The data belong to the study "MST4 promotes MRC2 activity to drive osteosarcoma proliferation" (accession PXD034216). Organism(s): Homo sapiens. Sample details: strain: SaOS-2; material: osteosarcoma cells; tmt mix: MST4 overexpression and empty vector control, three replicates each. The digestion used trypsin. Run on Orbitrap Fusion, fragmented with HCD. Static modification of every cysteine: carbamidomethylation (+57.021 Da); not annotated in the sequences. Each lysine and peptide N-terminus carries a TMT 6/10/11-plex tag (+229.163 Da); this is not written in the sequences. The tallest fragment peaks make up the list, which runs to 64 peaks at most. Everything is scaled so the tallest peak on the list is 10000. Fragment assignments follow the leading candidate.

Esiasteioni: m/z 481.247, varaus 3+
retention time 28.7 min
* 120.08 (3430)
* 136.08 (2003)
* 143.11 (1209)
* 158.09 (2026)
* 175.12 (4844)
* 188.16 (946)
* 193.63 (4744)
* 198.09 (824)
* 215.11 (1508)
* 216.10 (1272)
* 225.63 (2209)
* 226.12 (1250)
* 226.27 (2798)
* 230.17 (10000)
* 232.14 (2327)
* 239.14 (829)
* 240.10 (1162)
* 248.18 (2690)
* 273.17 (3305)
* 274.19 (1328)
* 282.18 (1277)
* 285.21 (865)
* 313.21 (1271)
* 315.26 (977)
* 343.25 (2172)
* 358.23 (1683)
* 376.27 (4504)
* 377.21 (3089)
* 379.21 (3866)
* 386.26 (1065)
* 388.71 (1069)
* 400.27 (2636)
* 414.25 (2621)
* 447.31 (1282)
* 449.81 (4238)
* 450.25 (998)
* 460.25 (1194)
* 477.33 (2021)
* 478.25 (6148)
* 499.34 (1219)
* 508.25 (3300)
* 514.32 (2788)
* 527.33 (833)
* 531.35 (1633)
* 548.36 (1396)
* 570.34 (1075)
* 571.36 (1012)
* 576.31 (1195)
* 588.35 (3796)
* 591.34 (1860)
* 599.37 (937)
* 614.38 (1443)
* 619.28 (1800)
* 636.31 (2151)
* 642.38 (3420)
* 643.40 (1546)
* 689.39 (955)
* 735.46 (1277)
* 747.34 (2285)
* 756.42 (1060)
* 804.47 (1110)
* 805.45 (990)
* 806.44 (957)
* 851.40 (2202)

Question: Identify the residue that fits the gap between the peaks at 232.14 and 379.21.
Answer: Measured gap 147.07 versus residue mass 147.07: a match to phenylalanine (F).

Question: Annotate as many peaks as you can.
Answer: {"175.12": "y1", "232.14": "y2", "379.21": "y3", "508.25": "y4", "636.31": "y5", "851.40": "y7", "377.21": "b1", "478.25": "b2", "591.34": "b3", "806.44": "b5", "158.09": "y1-NH3", "215.11": "y2-NH3", "619.28": "y5-NH3", "747.34": "y6-NH3", "414.25": "b2-CH4SO", "460.25": "b2-H2O", "450.25": "a2", "120.08": "imm. F", "230.17": "tag ion"}

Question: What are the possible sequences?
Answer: M[Oxidation]TISQQEFGR
ID confidence: high

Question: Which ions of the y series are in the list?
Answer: y1, y2, y3, y4, y5 and y7.

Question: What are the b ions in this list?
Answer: b1, b2, b3 and b5.